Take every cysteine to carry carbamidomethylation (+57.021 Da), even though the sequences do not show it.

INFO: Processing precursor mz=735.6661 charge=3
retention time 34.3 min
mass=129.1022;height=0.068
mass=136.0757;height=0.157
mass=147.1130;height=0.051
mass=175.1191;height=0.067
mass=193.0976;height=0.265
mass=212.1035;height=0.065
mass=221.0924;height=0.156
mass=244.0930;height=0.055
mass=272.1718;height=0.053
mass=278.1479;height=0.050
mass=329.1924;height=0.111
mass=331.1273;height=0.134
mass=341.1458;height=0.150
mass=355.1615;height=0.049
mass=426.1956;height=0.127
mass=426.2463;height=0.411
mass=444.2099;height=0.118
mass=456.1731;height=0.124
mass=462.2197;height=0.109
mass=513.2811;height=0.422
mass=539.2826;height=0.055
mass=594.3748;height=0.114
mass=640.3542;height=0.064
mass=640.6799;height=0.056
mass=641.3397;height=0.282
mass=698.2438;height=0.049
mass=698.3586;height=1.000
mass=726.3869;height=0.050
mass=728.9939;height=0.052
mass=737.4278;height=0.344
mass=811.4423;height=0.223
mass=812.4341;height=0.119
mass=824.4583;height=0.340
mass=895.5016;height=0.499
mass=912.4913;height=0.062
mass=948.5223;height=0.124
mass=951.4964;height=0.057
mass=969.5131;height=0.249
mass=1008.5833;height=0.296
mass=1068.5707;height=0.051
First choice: YEPNEDGTACVGTLGQSPGPR, confident
Precursor error: -1.8 ppm; Matched intensity: 52%; Backbone bonds with an ion: 11 of 20; Protein: Cartilage acidic protein 1 (CRTAC1, Q9NQ79); Position in protein: 596-616; Taxon: Homo sapiens; Measured neutral mass: 2203.976 Da; Order not fixed by the main ion series: Y1-C10
Identified fragments:
y1: 175.1191
y2: 272.1718
y3: 329.1924
y4: 426.2463
y5: 513.2811
y6: 641.3397
y7: 698.3586
y8: 811.4423
y9: 912.4913
y10: 969.5131
y11: 1068.5707
y10-H2O: 951.4964
internal-PN: 212.1035
internal-NE: 244.0930
internal-EPN: 341.1458
internal-PNED: 456.1731
immonium Y: 136.0757

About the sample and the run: The sample analysed here came from Homo sapiens. Fragmentation was done with HCD.